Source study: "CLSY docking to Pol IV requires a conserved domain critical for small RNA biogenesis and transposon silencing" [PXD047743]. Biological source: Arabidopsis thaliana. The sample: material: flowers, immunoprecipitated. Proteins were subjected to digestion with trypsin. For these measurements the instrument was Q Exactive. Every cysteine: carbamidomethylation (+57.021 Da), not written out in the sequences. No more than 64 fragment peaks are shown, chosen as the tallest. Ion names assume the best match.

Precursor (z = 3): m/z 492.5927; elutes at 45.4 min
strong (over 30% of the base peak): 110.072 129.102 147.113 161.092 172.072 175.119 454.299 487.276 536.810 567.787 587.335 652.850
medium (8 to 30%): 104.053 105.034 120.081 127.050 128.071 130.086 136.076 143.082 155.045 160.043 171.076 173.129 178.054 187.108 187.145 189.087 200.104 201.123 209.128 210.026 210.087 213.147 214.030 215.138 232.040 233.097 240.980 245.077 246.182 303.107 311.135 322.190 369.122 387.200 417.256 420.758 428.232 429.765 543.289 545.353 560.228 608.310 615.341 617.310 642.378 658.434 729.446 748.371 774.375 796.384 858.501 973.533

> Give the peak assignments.
175.12 = y1, 417.26 = y3, 209.13 = y3^2, 545.35 = y4, 658.43 = y5, 858.50 = y7, 429.77 = y7^2, 973.53 = y8, 487.28 = y8^2, 536.81 = y9^2, 587.34 = y10^2, 652.85 = y11^2, 172.07 = b2, 303.11 = b3, 420.76 = y7-18^2, 155.05 = b2-17, 104.05 = imm(M)

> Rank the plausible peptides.
1. GNMTVDEALKNKR - 0.99

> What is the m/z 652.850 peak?
The peak at m/z 652.850 is assigned to y11^2, which represents the last 11 residues (MTVDEALKNKR), charge 2+.

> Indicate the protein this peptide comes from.
Lipoxygenase 2, chloroplastic (LOX2, P38418), residues 448 to 460 (other genes whose proteins hold it: 4).